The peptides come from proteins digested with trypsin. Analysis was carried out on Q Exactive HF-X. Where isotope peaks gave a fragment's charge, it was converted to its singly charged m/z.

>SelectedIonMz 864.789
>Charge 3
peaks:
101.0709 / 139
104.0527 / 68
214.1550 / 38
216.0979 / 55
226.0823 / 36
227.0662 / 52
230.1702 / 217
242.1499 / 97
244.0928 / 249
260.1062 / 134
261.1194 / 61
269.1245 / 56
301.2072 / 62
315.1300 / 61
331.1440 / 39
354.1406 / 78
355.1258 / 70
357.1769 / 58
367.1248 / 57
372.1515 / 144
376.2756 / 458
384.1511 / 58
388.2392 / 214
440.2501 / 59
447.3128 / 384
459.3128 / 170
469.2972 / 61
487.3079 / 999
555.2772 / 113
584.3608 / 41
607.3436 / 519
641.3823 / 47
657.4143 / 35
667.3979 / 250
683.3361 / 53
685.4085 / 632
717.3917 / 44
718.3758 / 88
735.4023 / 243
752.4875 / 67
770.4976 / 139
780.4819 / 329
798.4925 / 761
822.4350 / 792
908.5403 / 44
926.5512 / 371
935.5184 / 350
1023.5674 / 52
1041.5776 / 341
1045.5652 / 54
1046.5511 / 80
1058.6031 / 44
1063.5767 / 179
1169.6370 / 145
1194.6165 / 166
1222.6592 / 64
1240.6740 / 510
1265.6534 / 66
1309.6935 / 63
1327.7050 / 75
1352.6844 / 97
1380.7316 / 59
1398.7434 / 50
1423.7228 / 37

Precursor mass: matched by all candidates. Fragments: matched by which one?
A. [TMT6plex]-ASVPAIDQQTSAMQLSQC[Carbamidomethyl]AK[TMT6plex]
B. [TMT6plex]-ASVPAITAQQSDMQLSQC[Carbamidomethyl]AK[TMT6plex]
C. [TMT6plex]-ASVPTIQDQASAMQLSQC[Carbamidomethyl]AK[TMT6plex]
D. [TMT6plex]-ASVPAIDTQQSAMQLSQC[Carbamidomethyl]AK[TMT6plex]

Best fit: C

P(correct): 0.99
Explained peaks: Imm-Q = 101.0709; Imm-M = 104.0527; internal IQ-CO = 214.1550; internal SQ = 216.0979; cleaved tag = 230.1702; internal IQ = 242.1499; internal QD = 244.0928; internal MQ = 260.1062; b1 = 301.2072; internal DQA = 315.1300; internal AMQ = 331.1440; internal IQD = 357.1769; internal QDQ = 372.1515; y1 = 376.2756; b2 = 388.2392; internal PTIQ = 440.2501; y2 = 447.3128; a3 = 459.3128; b3-H2O = 469.2972; b3 = 487.3079; internal PTIQD = 555.2772; b4 = 584.3608; y3 = 607.3436; a5 = 657.4143; b5-H2O = 667.3979; internal PTIQDQ = 683.3361; b5 = 685.4085; y4-H2O = 717.3917; y4-NH3 = 718.3758; y4 = 735.4023; a6 = 770.4976; b6-H2O = 780.4819; b6 = 798.4925; y5 = 822.4350; b7-H2O = 908.5403; b7 = 926.5512; y6 = 935.5184; b8-H2O = 1023.5674; b8 = 1041.5776; y7-H2O = 1045.5652; y7-NH3 = 1046.5511; y7 = 1063.5767; b9 = 1169.6370; y8 = 1194.6165; b10-H2O = 1222.6592; b10 = 1240.6740; y9 = 1265.6534; b11-H2O = 1309.6935; b11 = 1327.7050; y10 = 1352.6844; b12-H2O = 1380.7316; b12 = 1398.7434; y11 = 1423.7228